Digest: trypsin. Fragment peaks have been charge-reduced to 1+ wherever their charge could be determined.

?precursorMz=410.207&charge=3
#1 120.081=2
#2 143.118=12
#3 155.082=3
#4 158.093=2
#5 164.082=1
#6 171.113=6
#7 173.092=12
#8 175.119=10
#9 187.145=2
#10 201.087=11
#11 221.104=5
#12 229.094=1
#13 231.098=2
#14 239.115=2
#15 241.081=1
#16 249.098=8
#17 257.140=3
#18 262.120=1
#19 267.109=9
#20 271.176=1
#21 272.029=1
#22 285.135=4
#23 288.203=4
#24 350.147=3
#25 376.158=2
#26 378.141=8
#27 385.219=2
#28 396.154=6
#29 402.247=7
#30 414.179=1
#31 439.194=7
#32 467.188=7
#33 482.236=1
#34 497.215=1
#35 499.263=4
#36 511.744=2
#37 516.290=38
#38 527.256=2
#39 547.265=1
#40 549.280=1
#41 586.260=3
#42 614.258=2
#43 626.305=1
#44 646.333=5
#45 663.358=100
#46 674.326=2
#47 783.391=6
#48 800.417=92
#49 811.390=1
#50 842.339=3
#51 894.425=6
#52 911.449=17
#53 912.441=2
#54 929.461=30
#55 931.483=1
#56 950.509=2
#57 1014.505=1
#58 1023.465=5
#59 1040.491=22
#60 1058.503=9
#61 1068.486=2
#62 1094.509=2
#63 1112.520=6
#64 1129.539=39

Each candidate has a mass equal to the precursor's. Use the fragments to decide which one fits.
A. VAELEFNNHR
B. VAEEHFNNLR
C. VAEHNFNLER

Answer: B (VAEEHFNNLR). Matched b and y ions per candidate: 5 for A, 10 for B and 5 for C.

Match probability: 0.99
Identified fragments: immonium F (120.08); a(2) (143.12); y(1)-NH3 (158.09); b(2) (171.11); internal-AE-CO (173.09); y(1) (175.12); internal-AE (201.09); internal-NN (229.09); internal-EH-CO (239.12); internal-EH-H2O (249.10); internal-HF-CO (257.14); internal-FN (262.12); internal-EH (267.11); y(2)-NH3 (271.18); internal-HF (285.14); y(2) (288.20); internal-EEH-H2O (378.14); y(3)-NH3 (385.22); internal-EEH (396.15); y(3) (402.25); internal-EHF (414.18); internal-AEEH (467.19); y(4)-NH3 (499.26); y(4) (516.29); y(5)-NH3 (646.33); y(5) (663.36); y(6)-NH3 (783.39); y(6) (800.42); y(7)-H2O (911.45); y(7)-NH3 (912.44); y(7) (929.46); y(8)-H2O (1040.49); y(8) (1058.50); y(9)-NH3 (1112.52); y(9) (1129.54)